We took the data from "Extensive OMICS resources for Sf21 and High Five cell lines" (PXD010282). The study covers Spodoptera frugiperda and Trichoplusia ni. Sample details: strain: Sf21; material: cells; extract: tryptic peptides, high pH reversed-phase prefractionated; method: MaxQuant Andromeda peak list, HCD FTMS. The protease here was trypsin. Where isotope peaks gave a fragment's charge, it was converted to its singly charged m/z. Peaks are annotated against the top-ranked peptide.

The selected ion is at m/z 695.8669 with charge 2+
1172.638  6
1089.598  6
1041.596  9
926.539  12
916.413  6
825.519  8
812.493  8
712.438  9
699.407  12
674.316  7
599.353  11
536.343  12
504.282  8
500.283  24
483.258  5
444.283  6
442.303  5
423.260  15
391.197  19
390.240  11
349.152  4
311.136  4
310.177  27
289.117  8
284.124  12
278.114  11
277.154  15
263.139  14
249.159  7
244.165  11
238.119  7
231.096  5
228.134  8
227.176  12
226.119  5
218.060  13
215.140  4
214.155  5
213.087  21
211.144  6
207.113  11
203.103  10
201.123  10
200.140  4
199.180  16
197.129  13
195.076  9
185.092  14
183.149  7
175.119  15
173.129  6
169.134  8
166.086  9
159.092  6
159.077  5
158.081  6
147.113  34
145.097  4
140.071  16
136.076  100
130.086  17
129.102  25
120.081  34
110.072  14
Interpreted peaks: y1 +K = 147.11 | y2 +Y = 310.18 | y3 +L = 423.26 | y4 +L = 536.34 | y5 +Y = 699.41 | y6 +L = 812.49 | y7 +N = 926.54 | y8 +Y = 1089.60 | b2 +ET = 231.10 | y1-H2O = 129.10 | y1-NH3 = 130.09 | b2-H2O = 213.09 | b3-H2O = 284.12 | b6-H2O = 674.32 | a2 = 203.10 | internal AYN = 349.15 | internal LYL = 390.24 | internal YNL = 391.20 | internal NLYL = 504.28 | immonium Y = 136.08
Match: ETAYNLYLLYK
P(correct): 0.99
Mods: none | Formula: C67H99N13O19 | Precursor error: +0.9 ppm | Matched intensity: 46% | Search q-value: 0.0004 | Protein's organism: Spodoptera frugiperda